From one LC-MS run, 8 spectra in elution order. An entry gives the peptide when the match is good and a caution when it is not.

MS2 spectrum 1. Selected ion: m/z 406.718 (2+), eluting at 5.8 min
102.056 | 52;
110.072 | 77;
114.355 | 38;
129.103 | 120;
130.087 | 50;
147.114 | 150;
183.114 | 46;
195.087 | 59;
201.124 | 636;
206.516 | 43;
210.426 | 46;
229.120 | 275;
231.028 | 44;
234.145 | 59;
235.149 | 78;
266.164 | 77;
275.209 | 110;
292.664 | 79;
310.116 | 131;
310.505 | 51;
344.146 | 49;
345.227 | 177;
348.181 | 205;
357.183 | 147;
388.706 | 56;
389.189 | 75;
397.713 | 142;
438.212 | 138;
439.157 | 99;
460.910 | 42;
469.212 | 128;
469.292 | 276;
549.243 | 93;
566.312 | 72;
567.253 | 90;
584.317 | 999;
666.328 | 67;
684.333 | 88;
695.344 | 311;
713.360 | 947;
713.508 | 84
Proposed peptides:
1. VEDGHKK (confidence 0.75)
2. something else (confidence 0.25)
Peak annotations: 584.317 = y(5); 713.360 = y(6); 201.124 = a(2); 695.344 = y(6)-H2O; 469.292 = y(4); 229.120 = b(2); 348.181 = y(6)-H2O++; 147.114 = y(1); 357.183 = y(6)++; 397.713 = p-H2O++; 438.212 = int(DGHK); 310.116 = int(DGH); 129.103 = y(1)-H2O; 275.209 = y(2); 439.157 = int(EDGH); 292.664 = y(5)++; 235.149 = y(4)++; 266.164 = int(HK); 110.072 = immonium H; 566.312 = y(5)-H2O; 666.328 = b(6); 195.087 = int(GH); 102.056 = immonium E; 130.087 = y(1)-NH3; 344.146 = b(3)

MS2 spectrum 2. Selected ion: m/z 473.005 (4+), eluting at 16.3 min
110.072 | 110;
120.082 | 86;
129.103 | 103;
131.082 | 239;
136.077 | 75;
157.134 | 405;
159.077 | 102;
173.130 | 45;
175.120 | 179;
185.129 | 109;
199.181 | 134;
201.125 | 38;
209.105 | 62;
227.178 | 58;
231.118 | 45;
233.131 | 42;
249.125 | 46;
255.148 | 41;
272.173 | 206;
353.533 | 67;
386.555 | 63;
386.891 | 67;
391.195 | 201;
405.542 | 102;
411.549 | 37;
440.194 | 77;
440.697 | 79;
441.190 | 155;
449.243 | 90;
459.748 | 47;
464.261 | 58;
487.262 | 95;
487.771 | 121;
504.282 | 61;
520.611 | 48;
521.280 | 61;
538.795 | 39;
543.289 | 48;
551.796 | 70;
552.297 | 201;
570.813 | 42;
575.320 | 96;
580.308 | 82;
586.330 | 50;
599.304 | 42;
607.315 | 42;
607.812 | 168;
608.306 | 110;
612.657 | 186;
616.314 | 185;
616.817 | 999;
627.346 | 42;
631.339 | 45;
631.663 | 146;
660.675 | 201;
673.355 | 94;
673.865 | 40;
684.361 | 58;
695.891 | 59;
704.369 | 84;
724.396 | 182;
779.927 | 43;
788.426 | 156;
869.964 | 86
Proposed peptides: not identified

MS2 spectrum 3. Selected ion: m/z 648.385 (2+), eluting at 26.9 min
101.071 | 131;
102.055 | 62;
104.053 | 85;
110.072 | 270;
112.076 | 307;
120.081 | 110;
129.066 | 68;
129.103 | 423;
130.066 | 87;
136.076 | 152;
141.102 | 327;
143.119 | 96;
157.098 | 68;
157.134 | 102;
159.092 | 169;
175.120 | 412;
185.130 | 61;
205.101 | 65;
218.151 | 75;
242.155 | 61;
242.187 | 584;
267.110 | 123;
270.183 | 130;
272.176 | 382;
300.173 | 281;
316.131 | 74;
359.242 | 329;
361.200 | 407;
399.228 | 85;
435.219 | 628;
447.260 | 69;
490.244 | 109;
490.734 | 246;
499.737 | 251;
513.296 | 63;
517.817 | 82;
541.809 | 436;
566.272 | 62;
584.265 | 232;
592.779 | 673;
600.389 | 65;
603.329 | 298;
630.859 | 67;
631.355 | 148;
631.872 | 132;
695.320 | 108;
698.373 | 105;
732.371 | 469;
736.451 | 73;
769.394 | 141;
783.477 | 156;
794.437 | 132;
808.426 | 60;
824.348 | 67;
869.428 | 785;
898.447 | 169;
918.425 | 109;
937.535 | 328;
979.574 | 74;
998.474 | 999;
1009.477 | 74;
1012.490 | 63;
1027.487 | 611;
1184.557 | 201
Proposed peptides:
1. WIGRPIVDIAR (confidence 0.45)
2. something else (confidence 0.55)
Peak annotations: 175.120 = y(1); 272.176 = a(2); 359.242 = y(3); 937.535 = b(8); 300.173 = b(2); 159.092 = immonium W; 783.477 = y(7); 979.574 = y(9)-NH3; 513.296 = b(4)

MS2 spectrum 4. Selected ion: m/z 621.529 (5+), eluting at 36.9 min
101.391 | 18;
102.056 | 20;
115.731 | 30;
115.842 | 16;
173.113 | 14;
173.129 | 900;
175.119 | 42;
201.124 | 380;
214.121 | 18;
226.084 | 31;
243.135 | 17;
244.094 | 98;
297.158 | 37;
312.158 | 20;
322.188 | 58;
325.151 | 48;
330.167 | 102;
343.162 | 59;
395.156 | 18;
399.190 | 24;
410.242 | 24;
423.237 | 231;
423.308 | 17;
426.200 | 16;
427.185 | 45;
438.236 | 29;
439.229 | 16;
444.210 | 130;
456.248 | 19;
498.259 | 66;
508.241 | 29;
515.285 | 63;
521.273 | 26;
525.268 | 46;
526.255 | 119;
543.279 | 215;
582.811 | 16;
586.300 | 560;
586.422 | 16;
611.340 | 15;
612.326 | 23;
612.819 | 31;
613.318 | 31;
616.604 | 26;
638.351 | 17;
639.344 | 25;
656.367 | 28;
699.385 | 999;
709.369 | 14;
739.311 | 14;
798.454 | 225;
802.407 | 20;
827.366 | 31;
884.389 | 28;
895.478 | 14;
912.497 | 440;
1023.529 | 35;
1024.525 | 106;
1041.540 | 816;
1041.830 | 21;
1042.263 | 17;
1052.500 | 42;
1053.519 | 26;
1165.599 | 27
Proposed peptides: unassigned

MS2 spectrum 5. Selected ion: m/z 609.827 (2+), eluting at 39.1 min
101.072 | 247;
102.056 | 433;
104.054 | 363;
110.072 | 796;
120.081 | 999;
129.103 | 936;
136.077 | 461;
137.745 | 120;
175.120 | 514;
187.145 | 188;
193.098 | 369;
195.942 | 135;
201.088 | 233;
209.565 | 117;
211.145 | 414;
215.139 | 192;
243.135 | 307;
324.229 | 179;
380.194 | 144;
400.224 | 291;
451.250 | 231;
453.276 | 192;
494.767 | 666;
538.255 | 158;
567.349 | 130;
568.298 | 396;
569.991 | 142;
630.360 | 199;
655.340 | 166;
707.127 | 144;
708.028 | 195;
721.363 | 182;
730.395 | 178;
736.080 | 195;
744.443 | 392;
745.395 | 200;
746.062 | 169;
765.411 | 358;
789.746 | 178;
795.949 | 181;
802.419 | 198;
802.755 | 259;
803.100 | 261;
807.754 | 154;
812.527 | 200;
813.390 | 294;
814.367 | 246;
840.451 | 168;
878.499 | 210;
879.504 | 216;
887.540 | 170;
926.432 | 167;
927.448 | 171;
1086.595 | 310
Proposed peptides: unassigned

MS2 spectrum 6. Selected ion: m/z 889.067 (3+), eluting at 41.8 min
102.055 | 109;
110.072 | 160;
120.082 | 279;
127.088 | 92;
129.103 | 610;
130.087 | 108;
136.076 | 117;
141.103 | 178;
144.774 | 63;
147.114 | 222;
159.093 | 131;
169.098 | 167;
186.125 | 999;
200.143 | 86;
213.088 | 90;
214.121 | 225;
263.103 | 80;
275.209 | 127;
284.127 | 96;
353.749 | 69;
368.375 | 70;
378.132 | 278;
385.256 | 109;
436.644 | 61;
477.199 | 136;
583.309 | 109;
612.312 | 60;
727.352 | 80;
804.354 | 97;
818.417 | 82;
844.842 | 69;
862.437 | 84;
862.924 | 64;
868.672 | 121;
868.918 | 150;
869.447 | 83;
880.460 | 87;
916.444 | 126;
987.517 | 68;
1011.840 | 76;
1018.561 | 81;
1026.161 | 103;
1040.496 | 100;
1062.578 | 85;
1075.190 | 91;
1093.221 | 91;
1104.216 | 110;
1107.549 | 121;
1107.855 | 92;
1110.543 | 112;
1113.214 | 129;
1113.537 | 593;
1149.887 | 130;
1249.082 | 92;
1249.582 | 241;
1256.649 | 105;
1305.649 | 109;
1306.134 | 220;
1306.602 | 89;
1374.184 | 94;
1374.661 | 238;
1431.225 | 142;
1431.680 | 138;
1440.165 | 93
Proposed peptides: unknown

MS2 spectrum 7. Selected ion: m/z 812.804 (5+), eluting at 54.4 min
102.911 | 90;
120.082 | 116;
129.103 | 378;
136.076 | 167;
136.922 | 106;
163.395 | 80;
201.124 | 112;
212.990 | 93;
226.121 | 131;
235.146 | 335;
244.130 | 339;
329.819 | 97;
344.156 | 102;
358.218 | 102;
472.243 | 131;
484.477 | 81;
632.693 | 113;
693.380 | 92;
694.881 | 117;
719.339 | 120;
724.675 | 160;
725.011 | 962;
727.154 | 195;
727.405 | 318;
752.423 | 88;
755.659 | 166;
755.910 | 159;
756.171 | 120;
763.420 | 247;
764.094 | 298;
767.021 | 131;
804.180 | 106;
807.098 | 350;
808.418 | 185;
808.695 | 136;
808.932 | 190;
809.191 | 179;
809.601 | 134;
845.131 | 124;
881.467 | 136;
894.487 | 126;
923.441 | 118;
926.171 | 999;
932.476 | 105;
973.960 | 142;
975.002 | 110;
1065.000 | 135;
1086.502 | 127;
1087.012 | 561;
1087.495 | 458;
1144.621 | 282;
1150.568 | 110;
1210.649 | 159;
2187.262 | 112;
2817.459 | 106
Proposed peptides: no reliable match

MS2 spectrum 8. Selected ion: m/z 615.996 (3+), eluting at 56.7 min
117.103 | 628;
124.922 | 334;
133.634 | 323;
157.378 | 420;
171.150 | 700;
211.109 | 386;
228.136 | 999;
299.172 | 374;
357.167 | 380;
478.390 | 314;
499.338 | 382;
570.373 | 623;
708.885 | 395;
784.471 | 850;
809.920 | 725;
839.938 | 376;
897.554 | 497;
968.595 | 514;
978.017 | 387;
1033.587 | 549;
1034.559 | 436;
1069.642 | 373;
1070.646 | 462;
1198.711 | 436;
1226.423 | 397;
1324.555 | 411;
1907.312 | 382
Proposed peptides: unknown

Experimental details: Organism(s): Desulfofundulus sp. TPOSR. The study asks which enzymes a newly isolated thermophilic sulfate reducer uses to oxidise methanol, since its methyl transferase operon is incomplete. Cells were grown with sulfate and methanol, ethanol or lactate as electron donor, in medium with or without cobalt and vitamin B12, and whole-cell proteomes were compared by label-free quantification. Sample details: strain: TPOSR (DSM 110707); genome: GCF_011393055.1; material: cells; treatment: lactate (20 mM) as electron donor; time: mid-exponential phase. Digestion of the proteins employed trypsin. Instrument: Orbitrap Exploris 480, HCD.